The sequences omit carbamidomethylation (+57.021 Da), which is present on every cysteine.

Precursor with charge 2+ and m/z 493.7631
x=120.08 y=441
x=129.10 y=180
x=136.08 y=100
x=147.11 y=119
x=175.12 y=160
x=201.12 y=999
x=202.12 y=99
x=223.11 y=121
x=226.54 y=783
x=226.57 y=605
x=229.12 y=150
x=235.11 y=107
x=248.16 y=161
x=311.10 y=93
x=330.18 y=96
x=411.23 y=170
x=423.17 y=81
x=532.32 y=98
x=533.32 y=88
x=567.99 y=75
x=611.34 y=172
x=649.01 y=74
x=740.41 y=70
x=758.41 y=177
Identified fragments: 147.11 = y1; 248.16 = y2; 411.23 = y3; 611.34 = y5; 758.41 = y6; 229.12 = b2; 129.10 = y1-H2O; 740.41 = y6-H2O; 201.12 = a2; 235.11 = int. FS; 120.08 = immonium F; 136.08 = immonium Y; 202.12 = a2 13C
Best match: DLFSIYTK
Assignment confidence: 99%
PTMs: none
Mass error: -0.4 ppm
Precursor neutral mass: 985.512 Da
Order not fixed by the main ion series: D1-L2, S4-I5

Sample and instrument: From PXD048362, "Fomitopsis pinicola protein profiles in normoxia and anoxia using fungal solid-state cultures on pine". The biological material was derived from Fomitopsis pinicola. Digestion: trypsin. The experiment used Orbitrap Exploris 480 as its mass spectrometer.